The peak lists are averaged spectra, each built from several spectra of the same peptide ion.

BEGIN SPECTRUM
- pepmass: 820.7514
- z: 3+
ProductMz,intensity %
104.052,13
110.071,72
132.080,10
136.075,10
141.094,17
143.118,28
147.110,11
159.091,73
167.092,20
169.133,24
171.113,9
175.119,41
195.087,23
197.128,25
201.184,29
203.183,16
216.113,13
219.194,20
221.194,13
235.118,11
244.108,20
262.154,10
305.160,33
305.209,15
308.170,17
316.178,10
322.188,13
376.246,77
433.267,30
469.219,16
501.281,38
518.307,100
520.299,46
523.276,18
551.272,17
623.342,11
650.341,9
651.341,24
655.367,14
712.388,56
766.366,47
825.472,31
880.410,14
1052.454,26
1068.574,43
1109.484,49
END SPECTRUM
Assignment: (+304.21)-AGSMDNGDGIAVGWLGHPVFR (0.99)
Modifications: an iTRAQ 8-plex tag on the N-terminus
Formula: C102[13C]7H166N31[15N]O31S
Calculated mass: 2459.2323 Da
Intensity explained: 84%
Protein's organism: Arabidopsis thaliana
Residues the ladder does not order: G7-D8, I10-V12, G13-W14, P18-V19
Marked peaks: y1 +R 175.12; y2 +F 322.19; y4 +PV 518.31; y5 +H 655.37; y6 +G 712.39; y7 +L 825.47; y9 +GW 1068.57; b1 +(+304.21)-A 376.25; b2 +G 433.27; b3 +S 520.30; b4 +M 651.34; b5 +D 766.37; b6 +N 880.41; b8 +GD 1052.45; b9 +G 1109.48; y2-17 305.16; y4-17 501.28; a4 623.34; int GI-28 143.12; int GH-28 167.09; int PV-28 169.13; int GI 171.11; int GH 195.09; int PV 197.13; int GW-28 216.11; int HP 235.12; int GW 244.11; int LGH 308.17; imm M 104.05; imm H 110.07; imm W 159.09; whole tag 305.21

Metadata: The sample comes from Arabidopsis thaliana. Fragmentation method: HCD.